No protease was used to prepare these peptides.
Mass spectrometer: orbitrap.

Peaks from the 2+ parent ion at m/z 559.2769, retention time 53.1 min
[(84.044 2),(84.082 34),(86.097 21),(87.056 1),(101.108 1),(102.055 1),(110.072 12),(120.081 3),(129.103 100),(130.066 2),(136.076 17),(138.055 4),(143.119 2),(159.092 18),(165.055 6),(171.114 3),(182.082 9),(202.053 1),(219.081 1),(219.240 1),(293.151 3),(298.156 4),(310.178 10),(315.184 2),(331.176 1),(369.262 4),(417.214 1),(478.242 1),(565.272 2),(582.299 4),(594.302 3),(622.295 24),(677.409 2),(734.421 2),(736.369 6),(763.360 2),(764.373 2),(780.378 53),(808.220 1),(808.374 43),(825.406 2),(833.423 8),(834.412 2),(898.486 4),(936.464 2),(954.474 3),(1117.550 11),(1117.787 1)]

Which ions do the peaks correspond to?
182.082: y(1); 310.178: y(2); 331.176: b(3); 478.242: b(4); 565.272: b(5); 622.295: b(6); 808.374: b(7); 936.464: b(8); 293.151: y(2)-NH3; 594.302: a(6); 780.378: a(7); 1117.550: parent; 84.082: K-NH3 immonium; 101.108: K immonium; 120.081: F immonium; 136.076: Y immonium; 159.092: W immonium

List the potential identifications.
#1 RSSFSGWKY 0.99

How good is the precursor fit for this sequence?
Calculated m/z 559.2749 implies an error of +3.6 ppm.

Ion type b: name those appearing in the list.
b3, b4, b5, b6, b7 and b8.